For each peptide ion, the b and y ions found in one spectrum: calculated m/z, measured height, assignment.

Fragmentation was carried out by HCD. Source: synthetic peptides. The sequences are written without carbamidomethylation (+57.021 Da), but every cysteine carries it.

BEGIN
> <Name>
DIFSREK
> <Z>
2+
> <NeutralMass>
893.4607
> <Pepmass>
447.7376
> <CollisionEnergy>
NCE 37
n	m/z	RA	ion
1	147.113	6	y(1)
2	229.118	8	b(2)
3	276.155	2	y(2)
4	333.682	8	y(5)²⁺
5	390.224	2	y(6)²⁺
6	432.257	4	y(3)
7	519.289	35	y(4)
8	619.320	1	b(5)
9	666.357	100	y(5)
10	779.441	3	y(6)
END

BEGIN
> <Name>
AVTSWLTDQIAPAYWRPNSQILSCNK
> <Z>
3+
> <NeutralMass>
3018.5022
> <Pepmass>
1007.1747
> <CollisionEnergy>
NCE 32
n	m/z	RA	ion
1	147.113	6	y(1)
2	171.113	41	b(2)
3	261.156	24	y(2)
4	272.160	15	b(3)
5	359.193	10	b(4)
6	421.186	25	y(3)
7	508.218	62	y(4)
8	545.272	9	b(5)
9	621.302	34	y(5)
10	658.356	9	b(6)
11	658.841	4	y(11)²⁺
12	734.387	11	y(6)
13	751.880	7	y(12)²⁺
14	759.404	4	b(7)
15	833.412	11	y(13)²⁺
16	862.445	3	y(7)
17	868.930	3	y(14)²⁺
18	874.430	4	b(8)
19	917.457	100	y(15)²⁺
20	949.477	4	y(8)
21	952.975	89	y(16)²⁺
22	1002.489	3	b(9)
23	1009.517	31	y(17)²⁺
24	1073.547	23	y(18)²⁺
25	1079.539	2	b(19)²⁺
26	1115.573	3	b(10)
27	1131.060	32	y(19)²⁺
28	1143.569	3	b(20)²⁺
29	1160.573	15	y(10)
30	1181.584	63	y(20)²⁺
31	1186.610	3	b(11)
32	1238.126	36	y(21)²⁺
33	1256.653	2	b(22)²⁺
34	1316.674	7	y(11)
35	1331.166	7	y(22)²⁺
36	1374.682	4	y(23)²⁺
37	1425.206	3	y(24)²⁺
38	1502.753	6	y(12)
39	1665.817	4	y(13)
40	1736.854	3	y(14)
41	1833.906	23	y(15)
42	1904.944	8	y(16)
END

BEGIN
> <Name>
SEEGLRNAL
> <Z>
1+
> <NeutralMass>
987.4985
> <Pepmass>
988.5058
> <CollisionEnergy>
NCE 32
n	m/z	RA	ion
1	217.082	13	b(2)
2	346.124	7	b(3)
3	403.146	23	b(4)
4	473.283	6	y(4)
5	516.230	7	b(5)
6	643.389	100	y(6)
7	672.331	51	b(6)
8	772.431	70	y(7)
9	786.374	28	b(7)
10	857.411	15	b(8)
END

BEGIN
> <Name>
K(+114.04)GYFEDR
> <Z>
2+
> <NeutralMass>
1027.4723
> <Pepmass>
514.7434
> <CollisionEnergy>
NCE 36
n	m/z	RA	ion
1	175.119	30	y(1)
2	290.146	25	y(2)
3	300.167	4	b(2)
4	419.188	15	y(3)
5	463.230	7	b(3)
6	566.257	36	y(4)
7	729.320	44	y(5)
8	786.342	100	y(6)
END

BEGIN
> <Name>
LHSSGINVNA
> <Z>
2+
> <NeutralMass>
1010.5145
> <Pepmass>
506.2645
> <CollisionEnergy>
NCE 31
n	m/z	RA	ion
1	204.098	29	y(2)
2	251.150	17	b(2)
3	298.164	2	b(6)²⁺
4	303.166	2	y(3)
5	338.182	6	b(3)
6	355.185	8	b(7)²⁺
7	404.719	6	b(8)²⁺
8	425.214	3	b(4)
9	482.236	24	b(5)
10	595.320	37	b(6)
11	709.363	100	b(7)
12	808.431	25	b(8)
13	922.474	1	b(9)
END